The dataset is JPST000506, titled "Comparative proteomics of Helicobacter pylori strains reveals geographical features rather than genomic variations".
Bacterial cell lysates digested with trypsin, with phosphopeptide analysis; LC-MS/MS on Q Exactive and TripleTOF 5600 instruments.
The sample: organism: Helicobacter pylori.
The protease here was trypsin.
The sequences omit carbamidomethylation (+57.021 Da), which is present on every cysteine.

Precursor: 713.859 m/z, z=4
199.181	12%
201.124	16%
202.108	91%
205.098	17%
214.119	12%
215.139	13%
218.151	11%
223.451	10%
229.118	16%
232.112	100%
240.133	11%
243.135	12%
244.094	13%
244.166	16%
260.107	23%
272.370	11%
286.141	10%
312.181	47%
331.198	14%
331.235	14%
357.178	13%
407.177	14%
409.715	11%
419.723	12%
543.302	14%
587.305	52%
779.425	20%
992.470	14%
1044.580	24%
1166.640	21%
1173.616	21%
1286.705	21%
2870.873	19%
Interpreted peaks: y2 (218.15); y3 (331.24); y9 (1044.58); y10 (1173.62); y11 (1286.71); b5 (587.31); b9 (992.47); y2-NH3 (201.12); b2-H2O (240.13); int. NEL (357.18)
Peptide call: KESEIFGSNSMNELLEAYHTQILAK (confidence 90%)
Mods: none | Monoisotopic mass: 2851.4062 Da | Share of listed intensity explained: 27% | Neutral mass: 2851.407 Da